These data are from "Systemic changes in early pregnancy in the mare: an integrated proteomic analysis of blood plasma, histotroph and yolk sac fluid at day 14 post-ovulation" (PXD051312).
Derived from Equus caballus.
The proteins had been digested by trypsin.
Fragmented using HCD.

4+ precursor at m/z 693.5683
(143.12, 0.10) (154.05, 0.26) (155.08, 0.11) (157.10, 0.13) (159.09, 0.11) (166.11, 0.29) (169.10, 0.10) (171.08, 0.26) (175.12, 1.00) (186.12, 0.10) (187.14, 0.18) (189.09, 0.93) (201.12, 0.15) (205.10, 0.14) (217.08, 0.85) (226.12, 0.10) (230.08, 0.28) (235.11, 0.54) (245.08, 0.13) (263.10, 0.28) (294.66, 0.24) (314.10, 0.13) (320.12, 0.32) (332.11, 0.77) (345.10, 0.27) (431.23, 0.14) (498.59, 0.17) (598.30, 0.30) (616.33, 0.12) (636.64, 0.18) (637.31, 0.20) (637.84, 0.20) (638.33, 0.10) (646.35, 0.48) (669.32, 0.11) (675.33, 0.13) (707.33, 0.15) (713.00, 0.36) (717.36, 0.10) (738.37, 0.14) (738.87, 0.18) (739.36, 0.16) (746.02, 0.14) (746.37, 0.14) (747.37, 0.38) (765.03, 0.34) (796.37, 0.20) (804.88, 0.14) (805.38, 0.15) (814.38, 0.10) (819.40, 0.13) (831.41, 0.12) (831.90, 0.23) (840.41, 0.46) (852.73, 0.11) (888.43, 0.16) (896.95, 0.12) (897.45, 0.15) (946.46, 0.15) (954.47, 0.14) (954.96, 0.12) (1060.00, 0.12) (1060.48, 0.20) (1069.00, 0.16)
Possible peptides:
  SEDFGVNDDLADSDARALYEAGERR | 0.99
Mods: none | Theoretical neutral mass: 2770.2430 Da | Error: +0.4 ppm | Bonds covered: 15 of 24 | Precursor neutral mass: 2770.244 Da | Residues whose order the peaks leave open: S1-E2, N7-D8, S13-D14, A15-Y19, A21-E23
Labelled peaks:
ion	m/z
int GV	157.10
y2^2	166.11
y1	175.12
a2	189.09
int FG	205.10
b2	217.08
int ND	230.08
int DF-CO	235.11
int ED	245.08
int DF	263.10
y5^2	294.66
b3-H2O	314.10
int DFG	320.12
b3	332.11
int NDD	345.10
y11^3	431.23
y13^3	498.59
y16^3	598.30
y17^3	636.64
y11-NH3^2	637.84
y11^2	646.35
y19^3	713.00
y6	717.36
y13-H2O^2	738.37
y13-NH3^2	738.87
y20^3	746.02
y13^2	747.37
y21^3	765.03
y14-NH3^2	796.37
y14^2	804.88
y14^2 isotope	805.38
y15-H2O^2	831.41
y15-NH3^2	831.90
y15^2	840.41
y16-NH3^2	888.43
y16^2	896.95
y16^2 isotope	897.45
y17^2	954.47
y19-H2O^2	1060.00
y19-NH3^2	1060.48
y19^2	1069.00